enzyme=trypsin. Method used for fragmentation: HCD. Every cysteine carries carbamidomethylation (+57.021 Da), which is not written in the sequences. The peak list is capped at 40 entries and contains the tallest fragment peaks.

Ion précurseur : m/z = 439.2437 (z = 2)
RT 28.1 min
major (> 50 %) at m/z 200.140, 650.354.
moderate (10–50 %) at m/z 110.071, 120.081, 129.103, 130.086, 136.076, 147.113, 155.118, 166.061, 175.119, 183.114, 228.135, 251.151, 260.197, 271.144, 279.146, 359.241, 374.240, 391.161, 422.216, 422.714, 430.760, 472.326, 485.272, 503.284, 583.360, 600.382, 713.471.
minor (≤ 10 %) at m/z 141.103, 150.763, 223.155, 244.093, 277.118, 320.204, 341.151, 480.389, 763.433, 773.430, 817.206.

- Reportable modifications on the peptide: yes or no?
  None.

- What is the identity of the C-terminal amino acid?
  Lysine [K].

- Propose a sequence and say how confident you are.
  NLFENLK, probability 0.95

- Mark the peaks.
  {"147.11": "y1+", "260.20": "y2+", "374.24": "y3+", "503.28": "y4+", "650.35": "y5+", "763.43": "y6+", "228.14": "b2+", "129.10": "y1-H2O+", "130.09": "y1-NH3+", "485.27": "y4-H2O+", "200.14": "a2+", "244.09": "EN internal", "277.12": "FE internal", "391.16": "FEN internal", "120.08": "immonium F"}

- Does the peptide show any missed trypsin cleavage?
  No, none.

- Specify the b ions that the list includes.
  b2.